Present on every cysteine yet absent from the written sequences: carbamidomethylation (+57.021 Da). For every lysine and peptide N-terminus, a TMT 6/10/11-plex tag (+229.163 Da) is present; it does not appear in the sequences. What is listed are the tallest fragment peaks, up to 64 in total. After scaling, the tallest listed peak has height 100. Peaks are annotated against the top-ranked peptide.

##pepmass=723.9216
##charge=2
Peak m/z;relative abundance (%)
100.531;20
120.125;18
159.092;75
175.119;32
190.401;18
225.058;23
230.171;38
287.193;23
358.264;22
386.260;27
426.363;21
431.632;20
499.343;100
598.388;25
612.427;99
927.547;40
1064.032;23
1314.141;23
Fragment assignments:
175.12  y1
287.19  b1
386.26  b2
499.34  b3
612.43  b4
927.55  b6
358.26  a2
159.09  immonium W
230.17  whole tag
Best hit: GVLLWELMTR
Posterior probability: 99%
Modifications: only the fixed ones; Elemental formula: C64[13C]4H112N15[15N]O16S; Monoisotopic mass: 1445.8267 Da; Precursor mass error: +1.3 ppm; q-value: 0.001; From protein: Hepatocyte growth factor receptor (MET, P08581); Position in protein: 1270-1279; Species: Homo sapiens; Measured neutral mass: 1445.829 Da; Stretches of unproven order: W5-E6, L7-T9

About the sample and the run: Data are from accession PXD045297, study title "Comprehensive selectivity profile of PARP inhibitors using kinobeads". The sample was sourced from Homo sapiens. The sample: material: lysate mix of HEK293, K-562, HepG2 cells and placenta; method: kinobeads pull-down, TMT labelled. The proteins underwent trypsin digestion.